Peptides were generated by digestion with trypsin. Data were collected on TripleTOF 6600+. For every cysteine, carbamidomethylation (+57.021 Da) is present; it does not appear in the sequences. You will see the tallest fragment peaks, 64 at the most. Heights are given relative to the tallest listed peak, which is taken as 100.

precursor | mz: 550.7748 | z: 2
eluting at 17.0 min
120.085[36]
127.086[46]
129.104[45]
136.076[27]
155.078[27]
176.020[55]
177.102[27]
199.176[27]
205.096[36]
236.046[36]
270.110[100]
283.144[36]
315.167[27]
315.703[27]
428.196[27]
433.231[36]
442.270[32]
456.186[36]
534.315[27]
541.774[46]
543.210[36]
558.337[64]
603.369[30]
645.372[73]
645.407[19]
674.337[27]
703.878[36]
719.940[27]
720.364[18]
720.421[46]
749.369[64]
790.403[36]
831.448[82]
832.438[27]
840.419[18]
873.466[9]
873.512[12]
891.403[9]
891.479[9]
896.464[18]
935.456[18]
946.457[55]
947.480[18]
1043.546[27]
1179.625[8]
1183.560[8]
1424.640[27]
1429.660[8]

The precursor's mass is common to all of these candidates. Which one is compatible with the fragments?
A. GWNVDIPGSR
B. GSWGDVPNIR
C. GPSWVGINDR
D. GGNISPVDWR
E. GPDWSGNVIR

Option E. Matched b and y ions by option: 1 for A, 1 for B, 3 for C, 1 for D and 8 for E.

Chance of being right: 90%
Peak annotations:
* 127.086 = a2
* 270.110 = b3
* 428.196 = a4
* 456.186 = b4
* 541.774 = parent-H2O^2
* 543.210 = b5
* 558.337 = y5
* 645.372 = y6
* 831.448 = y7
* 946.457 = y8
* 1043.546 = y9